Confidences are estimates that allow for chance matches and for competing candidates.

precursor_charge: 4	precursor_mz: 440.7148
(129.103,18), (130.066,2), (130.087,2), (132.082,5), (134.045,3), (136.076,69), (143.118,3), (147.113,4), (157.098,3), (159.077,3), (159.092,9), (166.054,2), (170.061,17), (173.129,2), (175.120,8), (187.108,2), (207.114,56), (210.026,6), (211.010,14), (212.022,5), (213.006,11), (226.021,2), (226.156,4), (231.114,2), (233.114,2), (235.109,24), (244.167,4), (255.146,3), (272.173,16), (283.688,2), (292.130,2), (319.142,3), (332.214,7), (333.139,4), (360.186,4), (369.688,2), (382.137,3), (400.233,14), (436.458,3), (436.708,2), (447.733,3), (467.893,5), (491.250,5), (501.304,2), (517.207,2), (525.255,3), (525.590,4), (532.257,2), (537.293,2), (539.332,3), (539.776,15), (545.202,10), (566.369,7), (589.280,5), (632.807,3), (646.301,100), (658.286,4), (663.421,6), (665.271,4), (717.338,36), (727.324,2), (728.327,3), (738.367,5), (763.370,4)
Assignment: WATHGEPSGVNSHPQR
Certainty: 0.90
Modified residues: none
Calculated monoisotopic mass: 1758.8186 Da
Explained intensity: 15%
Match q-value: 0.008
Neutral mass: 1758.830 Da
What each peak is: 159.092 (W immonium), 175.120 (y(1)), 360.186 (y(10)+++), 369.688 (y(6)++), 400.233 (y(3)), 436.458 (parent-NH3++++), 436.708 (parent-NH3++++ iso1), 447.733 (y(8)++), 467.893 (y(13)+++), 491.250 (y(9)++), 525.255 (y(15)+++), 525.590 (y(15)+++ iso1), 537.293 (y(4)), 539.776 (y(10)++), 632.807 (y(12)++), 738.367 (y(6))

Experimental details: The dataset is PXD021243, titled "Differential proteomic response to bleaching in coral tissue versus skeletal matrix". Proteolytic enzyme: trypsin. Fragmentation was carried out by HCD, with Q Exactive as the instrument.